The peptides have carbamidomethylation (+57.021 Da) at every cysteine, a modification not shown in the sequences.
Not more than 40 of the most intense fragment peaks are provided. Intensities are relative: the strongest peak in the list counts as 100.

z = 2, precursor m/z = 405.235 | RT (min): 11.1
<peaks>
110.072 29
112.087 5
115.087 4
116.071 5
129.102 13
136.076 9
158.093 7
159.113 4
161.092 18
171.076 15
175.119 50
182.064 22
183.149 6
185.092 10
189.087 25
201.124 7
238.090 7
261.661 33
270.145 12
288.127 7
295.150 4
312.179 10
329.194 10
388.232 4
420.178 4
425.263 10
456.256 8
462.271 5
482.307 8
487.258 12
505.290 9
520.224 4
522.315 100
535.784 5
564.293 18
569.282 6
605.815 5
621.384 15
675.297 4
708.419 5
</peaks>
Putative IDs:
* TSVPLHR, probability 0.99
Mods: none; Elemental formula: C35H60N12O10; Calculated mass: 808.4555 Da; Intensity explained: 65%; Cleavages seen: 6 of 6; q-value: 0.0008; Precursor neutral mass: 808.455 Da; Residues whose order the peaks leave open: none
Fragment ions: 522.315 (y4); 175.119 (y1); 261.661 (y4^2+); 110.072 (immonium H); 189.087 (b2); 161.092 (a2); 621.384 (y5); 171.076 (b2-H2O); 270.145 (b3-H2O); 425.263 (y3); 312.179 (y2); 505.290 (y4-NH3); 158.093 (y1-NH3); 708.419 (y6); 112.087 (immonium R-NH3); 295.150 (y2-NH3)

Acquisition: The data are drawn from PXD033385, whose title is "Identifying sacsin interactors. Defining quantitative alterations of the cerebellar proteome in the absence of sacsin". Species listed for the study: Homo sapiens and Mus musculus. Sample details: strain: SH-SY5Y; material: SH-SY5Y cells differentiated into neurons; genotype: SACS knockout; treatment: anti-sacsin immunoprecipitation; extract: sacsin immunoprecipitation eluate; method: Q Exactive HF. Proteins were digested with trypsin. Fragmented by HCD.